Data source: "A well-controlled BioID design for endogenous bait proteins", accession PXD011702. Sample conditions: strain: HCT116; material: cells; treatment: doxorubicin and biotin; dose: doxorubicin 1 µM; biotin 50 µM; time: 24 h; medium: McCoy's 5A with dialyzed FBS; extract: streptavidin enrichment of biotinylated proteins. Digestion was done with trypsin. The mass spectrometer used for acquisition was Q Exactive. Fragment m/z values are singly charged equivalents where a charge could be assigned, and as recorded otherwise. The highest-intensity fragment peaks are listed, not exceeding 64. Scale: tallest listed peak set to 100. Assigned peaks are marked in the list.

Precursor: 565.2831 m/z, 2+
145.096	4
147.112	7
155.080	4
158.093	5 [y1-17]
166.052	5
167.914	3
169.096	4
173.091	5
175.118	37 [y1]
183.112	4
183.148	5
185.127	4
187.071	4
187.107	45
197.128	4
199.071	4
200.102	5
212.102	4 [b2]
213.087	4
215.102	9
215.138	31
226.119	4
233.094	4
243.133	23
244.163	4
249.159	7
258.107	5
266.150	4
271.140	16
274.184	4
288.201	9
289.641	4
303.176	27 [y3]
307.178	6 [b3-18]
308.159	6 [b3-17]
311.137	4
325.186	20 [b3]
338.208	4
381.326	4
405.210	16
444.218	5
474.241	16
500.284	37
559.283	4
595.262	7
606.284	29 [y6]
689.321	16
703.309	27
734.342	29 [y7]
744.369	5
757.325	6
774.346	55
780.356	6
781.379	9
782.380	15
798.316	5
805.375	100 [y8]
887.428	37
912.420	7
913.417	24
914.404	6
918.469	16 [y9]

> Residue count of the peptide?
Peptide length = 11 residues.

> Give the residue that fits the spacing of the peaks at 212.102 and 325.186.
The two peaks differ by 113.084; this matches leucine or isoleucine (L/I), residue mass 113.084.

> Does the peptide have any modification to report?
No.

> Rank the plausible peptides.
NPIAQSTDGAR, secure

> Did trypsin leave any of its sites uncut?
No missed cleavages.

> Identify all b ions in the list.
b2 and b3.

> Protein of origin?
F-box/SPRY domain-containing protein 1 (FBXO45, P0C2W1), residues 135 to 145.

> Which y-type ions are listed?
y1, y3, y6, y7, y8 and y9.